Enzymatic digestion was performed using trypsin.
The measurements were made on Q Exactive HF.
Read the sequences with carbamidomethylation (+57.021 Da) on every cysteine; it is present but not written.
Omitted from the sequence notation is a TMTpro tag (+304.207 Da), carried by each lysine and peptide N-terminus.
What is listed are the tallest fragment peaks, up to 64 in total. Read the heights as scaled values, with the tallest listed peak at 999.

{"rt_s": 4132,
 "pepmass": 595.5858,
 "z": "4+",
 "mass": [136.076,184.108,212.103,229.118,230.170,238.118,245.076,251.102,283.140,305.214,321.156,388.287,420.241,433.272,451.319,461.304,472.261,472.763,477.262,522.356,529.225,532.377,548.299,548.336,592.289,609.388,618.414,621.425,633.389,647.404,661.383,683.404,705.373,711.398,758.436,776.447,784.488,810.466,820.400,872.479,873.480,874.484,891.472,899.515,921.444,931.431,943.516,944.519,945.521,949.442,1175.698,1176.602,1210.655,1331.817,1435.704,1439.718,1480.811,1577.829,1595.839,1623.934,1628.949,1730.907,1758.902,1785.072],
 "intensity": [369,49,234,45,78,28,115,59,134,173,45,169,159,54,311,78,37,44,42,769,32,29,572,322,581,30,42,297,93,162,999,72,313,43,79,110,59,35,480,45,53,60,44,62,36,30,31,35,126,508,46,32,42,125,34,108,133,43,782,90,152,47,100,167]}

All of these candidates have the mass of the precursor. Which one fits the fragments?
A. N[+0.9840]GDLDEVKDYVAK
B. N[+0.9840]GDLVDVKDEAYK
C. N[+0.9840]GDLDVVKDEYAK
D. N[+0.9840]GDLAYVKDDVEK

N[+0.9840]GDLDEVKDYVAK (A).

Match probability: 99%
Ion assignments: 1595.839 [b9] | 522.356 [y2] | 592.289 [b3] | 949.442 [b6] | 820.400 [b5] | 136.076 [Y immonium] | 548.336 [int KD] | 705.373 [b4] | 451.319 [y1] | 621.425 [y3] | 305.214 [intact tag] | 647.404 [int VKD] | 420.241 [b1] | 1480.811 [b8] | 1331.817 [y6] | 245.076 [int DE] | 776.447 [int DEVK] | 1758.902 [b10] | 899.515 [y5] | 784.488 [y4] | 1730.907 [a10] | 229.118 [int DL] | 711.398 [int KDY] | 1577.829 [b9-H2O] | 477.262 [b2] | 921.444 [a6] | 810.466 [int VKDY] | 943.516 [y11-NH3²⁺] | 931.431 [b6-H2O] | 532.377 [int VK]